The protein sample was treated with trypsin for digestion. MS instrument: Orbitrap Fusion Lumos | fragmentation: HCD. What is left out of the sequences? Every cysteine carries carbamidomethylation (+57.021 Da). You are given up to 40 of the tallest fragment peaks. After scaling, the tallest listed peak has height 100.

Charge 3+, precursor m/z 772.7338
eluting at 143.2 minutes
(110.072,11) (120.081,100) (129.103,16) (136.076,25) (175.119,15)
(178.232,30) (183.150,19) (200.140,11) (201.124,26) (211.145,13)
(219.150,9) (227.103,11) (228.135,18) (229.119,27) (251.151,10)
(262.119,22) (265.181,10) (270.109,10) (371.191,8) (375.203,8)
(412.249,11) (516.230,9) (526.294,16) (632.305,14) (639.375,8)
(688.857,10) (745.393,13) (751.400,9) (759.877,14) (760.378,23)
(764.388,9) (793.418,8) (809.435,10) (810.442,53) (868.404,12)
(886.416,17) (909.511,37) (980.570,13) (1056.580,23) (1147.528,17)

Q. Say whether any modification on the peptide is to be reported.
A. Yes, the following: a SILAC label on K21.

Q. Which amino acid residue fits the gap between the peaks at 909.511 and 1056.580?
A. The gap comes to 147.069. The residue that fits is phenylalanine (F), residue mass 147.068.

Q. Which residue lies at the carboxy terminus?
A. Lysine (K).

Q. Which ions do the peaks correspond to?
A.
| m/z | ion |
|---|---|
| 265.181 | y2+ +NK(+4) |
| 412.249 | y3+ +F |
| 526.294 | y4+ +N |
| 639.375 | y5+ +L |
| 810.442 | y7+ +GN |
| 909.511 | y8+ +V |
| 1056.580 | y9+ +F |
| 229.119 | b2+ +VE |
| 516.230 | b5+ +GTE |
| 886.416 | b9+ |
| 1147.528 | b11+ +FN |
| 793.418 | y7-NH3+ |
| 868.404 | b9-H2O+ |
| 201.124 | a2+ |
| 200.140 | internal-NL-CO |
| 227.103 | internal-EP |
| 228.135 | internal-NL |
| 262.119 | internal-FN |
| 371.191 | internal-PTTA |
| 375.203 | internal-FNL |
| 632.305 | internal-PTTAFN |
| 120.081 | imm(F) |

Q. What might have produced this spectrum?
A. VEGTEPTTAFNLFVGNLNFNK(+4)
Assignment confidence: high, 99%

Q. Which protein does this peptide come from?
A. Nucleolin (NCL, P19338), residues 298 to 318.

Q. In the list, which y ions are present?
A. y2, y3, y4, y5, y7, y8 and y9.